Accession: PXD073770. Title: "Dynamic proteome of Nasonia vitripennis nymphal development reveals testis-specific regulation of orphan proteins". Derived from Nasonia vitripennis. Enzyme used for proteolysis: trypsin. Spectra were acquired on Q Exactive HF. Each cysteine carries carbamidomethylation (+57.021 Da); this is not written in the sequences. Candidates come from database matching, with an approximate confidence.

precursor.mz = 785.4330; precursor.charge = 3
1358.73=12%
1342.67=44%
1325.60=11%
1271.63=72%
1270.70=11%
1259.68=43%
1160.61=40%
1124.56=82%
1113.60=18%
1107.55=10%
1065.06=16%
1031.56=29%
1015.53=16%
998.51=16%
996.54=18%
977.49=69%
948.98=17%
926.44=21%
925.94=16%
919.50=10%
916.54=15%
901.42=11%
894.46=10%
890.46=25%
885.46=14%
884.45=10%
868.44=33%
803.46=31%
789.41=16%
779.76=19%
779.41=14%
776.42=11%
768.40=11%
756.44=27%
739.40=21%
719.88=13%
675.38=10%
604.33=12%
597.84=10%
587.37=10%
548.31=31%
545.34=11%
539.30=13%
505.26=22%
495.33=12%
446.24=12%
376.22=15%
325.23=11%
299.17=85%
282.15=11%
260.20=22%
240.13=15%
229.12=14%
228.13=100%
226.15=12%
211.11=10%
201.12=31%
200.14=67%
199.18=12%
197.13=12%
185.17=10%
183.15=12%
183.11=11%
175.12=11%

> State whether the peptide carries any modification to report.
Negative.

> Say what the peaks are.
260.20 is y2, 587.37 is y5, 803.46 is y7, 916.54 is y8, 1031.56 is y9, 1160.61 is y10, 1259.68 is y11, 1358.73 is y12, 1015.53 is y18(2+), 1065.06 is y19(2+), 1113.60 is y20(2+), 226.15 is b2, 325.23 is b3, 495.33 is b5, 739.40 is b7, 868.44 is b8, 996.54 is b9, 548.31 is b10(2+), 597.84 is b11(2+), 719.88 is b13(2+), 776.42 is b14(2+), 884.45 is b16(2+), 948.98 is b17(2+), 998.51 is b18(2+), 539.30 is b10-18(2+), 779.76 is prec-17(3+)

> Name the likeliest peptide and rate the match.
- KPVAVEDEKVVEDITDEVVIK, fairly high, 90%